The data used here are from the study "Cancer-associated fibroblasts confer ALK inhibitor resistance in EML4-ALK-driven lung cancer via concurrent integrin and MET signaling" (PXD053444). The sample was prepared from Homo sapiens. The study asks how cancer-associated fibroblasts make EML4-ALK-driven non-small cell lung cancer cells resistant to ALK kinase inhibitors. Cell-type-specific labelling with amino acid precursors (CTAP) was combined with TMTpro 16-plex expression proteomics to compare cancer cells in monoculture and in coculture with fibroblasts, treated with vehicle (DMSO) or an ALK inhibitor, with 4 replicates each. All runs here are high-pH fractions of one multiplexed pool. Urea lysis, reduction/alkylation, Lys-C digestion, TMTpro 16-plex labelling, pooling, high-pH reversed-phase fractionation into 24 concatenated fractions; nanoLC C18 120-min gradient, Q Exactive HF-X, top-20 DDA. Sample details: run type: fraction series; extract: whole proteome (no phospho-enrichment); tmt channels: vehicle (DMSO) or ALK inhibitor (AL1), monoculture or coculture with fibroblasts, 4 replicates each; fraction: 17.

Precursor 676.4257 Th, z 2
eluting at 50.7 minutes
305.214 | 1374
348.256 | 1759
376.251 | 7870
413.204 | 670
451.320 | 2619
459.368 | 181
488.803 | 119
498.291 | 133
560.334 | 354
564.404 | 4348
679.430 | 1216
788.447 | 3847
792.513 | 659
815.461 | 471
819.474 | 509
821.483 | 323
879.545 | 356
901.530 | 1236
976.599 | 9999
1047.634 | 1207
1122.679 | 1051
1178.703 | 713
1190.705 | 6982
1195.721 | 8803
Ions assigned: 305.214 = whole tag | 348.256 = a1 | 376.251 = b1 | 413.204 = int(PSLD) | 451.320 = y1 | 488.803 = y6^2 | 560.334 = b3 | 564.404 = y2 | 679.430 = y3 | 788.447 = b5 | 792.513 = y4 | 879.545 = y5 | 901.530 = b6 | 976.599 = y6
Peptide call: [+304.2071]-APSLDIK[+304.2071] (prob. 0.99)
Calculated monoisotopic mass: 1350.8368 Da | Precursor error: +0.0 ppm | Share of listed intensity explained: 64% | Bonds covered: 6 of 6 | Protein: Neuroblast differentiation-associated protein AHNAK (AHNAK, Q09666) | Protein positions: 3324-3330 | Neutral mass: 1350.837 Da | Residues whose order the peaks leave open: none